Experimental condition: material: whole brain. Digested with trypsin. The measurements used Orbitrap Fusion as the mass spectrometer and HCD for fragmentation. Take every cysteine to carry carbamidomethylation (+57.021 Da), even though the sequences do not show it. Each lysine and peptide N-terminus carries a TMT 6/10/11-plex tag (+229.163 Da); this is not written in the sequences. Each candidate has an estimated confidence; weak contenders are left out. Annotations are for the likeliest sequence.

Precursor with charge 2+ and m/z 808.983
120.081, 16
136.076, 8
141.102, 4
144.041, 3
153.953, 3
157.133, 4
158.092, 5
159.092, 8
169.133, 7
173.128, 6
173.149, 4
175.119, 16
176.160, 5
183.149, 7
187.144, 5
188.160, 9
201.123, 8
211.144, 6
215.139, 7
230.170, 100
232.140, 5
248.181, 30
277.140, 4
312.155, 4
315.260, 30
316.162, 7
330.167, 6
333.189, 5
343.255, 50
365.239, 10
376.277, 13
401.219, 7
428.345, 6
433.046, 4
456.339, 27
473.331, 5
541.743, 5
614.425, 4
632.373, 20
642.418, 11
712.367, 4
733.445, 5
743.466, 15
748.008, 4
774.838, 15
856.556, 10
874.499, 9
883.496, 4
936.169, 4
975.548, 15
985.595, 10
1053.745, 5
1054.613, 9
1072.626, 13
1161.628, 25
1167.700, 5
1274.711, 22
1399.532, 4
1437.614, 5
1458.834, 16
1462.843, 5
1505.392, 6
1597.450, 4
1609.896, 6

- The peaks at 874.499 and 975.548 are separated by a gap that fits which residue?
  The spacing of 101.049 matches threonine (T), whose residue mass is 101.048.

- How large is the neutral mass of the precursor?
  The calculation (m/z − 1.00728) × 2 returns 1615.951 Da.

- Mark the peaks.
  y1 at 175.119; y2 at 232.140; y3 at 333.189; y6 at 632.373; y8 at 874.499; y9 at 975.548; y10 at 1161.628; y11 at 1274.711; b1 at 343.255; b2 at 456.339; b3 at 642.418; b4 at 743.466; b5 at 856.556; b6 at 985.595; b7 at 1072.626; y1-NH3 at 158.092; y3-NH3 at 316.162; b7-H2O at 1054.613; b8-H2O at 1167.700; a1 at 315.260; a2 at 428.345; a3 at 614.425; int(SL-CO) at 173.128; int(TL-CO) at 187.144; int(SL) at 201.123; int(TL) at 215.139; int(LES-H2O) at 312.155; int(LES) at 330.167; int(LWT) at 401.219; immonium W at 159.092; tag ion at 230.170

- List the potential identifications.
  LLWTLESLVTGR
P(correct): 99%